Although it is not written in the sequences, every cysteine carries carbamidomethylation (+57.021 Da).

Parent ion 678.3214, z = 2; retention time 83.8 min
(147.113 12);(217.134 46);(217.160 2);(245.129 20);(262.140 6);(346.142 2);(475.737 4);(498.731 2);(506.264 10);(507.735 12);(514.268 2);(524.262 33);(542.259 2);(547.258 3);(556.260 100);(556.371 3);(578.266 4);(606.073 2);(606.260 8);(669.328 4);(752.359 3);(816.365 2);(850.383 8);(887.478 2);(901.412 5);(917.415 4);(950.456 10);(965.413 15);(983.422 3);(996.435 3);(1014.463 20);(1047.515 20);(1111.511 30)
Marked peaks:
147.113  y1
217.134  a2
245.129  b2
262.140  y2
346.142  PTM(+15.99) internal
475.737  y8-64^2+
498.731  y8-18^2+
506.264  y4
507.735  y8^2+
524.262  y9-64^2+
547.258  y9-18^2+
556.260  y9^2+
606.260  PPTM(+15.99)Y internal
669.328  y5
752.359  y6-64
816.365  y6
850.383  b7
917.415  y7
1014.463  y8
1047.515  y9-64
1111.511  y9
Peptide candidates: {"PFPPTM(+15.99)YPFDK": "very strong"}
Molecular formula: C66H90N12O17S
Calculated monoisotopic mass: 1354.6268 Da
Mass error: +1.1 ppm
Bonds covered: 8 of 10
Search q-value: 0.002
Source protein: Uncharacterized protein (RvY_14811-1, A0A1D1VWA5)
Location: 269-279
Organism: Ramazzottius varieornatus
Observed mass: 1354.628 Da
Order not shown by the fragments: P1-F2, P8-F9

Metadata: The study's record names Ramazzottius varieornatus and Hypsibius exemplaris. Recorded for this sample: material: storage cells; treatment: starved 48 h. Protease: trypsin. Run on Orbitrap Exploris 480, fragmented with HCD.